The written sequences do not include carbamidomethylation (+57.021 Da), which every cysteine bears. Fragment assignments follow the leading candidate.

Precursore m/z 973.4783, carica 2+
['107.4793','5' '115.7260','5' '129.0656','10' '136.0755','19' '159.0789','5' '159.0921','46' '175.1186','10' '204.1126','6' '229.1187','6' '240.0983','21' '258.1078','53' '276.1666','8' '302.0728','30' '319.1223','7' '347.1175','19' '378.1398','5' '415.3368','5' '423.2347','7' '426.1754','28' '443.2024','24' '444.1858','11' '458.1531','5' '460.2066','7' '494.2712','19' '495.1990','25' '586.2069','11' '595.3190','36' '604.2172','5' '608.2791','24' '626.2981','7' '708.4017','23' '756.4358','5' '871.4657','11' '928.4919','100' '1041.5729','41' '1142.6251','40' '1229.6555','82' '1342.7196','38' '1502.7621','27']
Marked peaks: {"y1+": 175.1186, "y2+": 276.1666, "y3+": 423.2347, "y4+": 494.2712, "y5+": 595.3190, "y6+": 708.4017, "y7+": 871.4657, "y8+": 928.4919, "y9+": 1041.5729, "y10+": 1142.6251, "y11+": 1229.6555, "y13+": 1502.7621, "b2+": 258.1078, "b3+": 444.1858, "b4+": 604.2172, "b2-H2O+": 240.0983, "b3-H2O+": 426.1754, "b4-H2O+": 586.2069, "internal-WC-CO": 319.1223, "internal-WC": 347.1175, "imm Y": 136.0755, "imm W": 159.0921}
Proposed peptide: EQWCLSTLGYLTAFTR (almost certain)
Formula: C88H132N22O26S
Theoretical neutral mass: 1944.9404 Da
Bonds covered: 14 of 15
Precursor neutral mass: 1944.942 Da

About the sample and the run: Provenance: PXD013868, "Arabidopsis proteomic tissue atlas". The sample was obtained from Arabidopsis thaliana. Sample conditions: strain: Columbia-0; genotype: wild type. The digestion used trypsin. Precursors were fragmented using HCD; instrument: Q Exactive HF.